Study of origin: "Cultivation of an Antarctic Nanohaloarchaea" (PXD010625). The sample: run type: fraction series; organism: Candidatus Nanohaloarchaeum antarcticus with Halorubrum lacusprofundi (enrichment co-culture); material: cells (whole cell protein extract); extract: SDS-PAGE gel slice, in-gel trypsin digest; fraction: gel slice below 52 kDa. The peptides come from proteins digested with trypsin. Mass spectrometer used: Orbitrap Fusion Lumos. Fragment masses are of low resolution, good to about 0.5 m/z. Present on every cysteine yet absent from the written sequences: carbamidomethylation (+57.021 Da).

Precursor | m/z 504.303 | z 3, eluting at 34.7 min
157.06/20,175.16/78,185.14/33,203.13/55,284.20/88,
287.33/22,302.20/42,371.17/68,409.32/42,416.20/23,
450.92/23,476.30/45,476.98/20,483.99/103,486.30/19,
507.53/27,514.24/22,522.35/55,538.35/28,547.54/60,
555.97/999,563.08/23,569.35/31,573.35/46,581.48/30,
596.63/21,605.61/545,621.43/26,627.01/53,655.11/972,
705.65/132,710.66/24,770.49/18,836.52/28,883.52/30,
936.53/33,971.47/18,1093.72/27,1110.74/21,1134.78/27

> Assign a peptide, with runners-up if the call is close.
TTVVPLLVDRIER [99%]

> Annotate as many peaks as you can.
573.35: y4, 450.92: y7^2, 507.53: y8^2, 1110.74: y9, 555.97: y9^2, 605.61: y10^2, 655.11: y11^2, 705.65: y12^2, 203.13: b2, 302.20: b3, 157.06: y1-H2O, 883.52: y7-NH3, 185.14: b2-H2O, 284.20: b3-H2O

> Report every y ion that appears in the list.
y4, y7, y8, y9, y10, y11 and y12.

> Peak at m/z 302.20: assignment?
Ion: b3. m/z: 302.20. Corresponds to the first 3 residues (TTV), charge 1+.

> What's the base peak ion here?
That peak, m/z 555.97, is y9^2: the last 9 residues (PLLVDRIER), charge 2+.

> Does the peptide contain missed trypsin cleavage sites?
No cut occurred after R10, so the count is 1.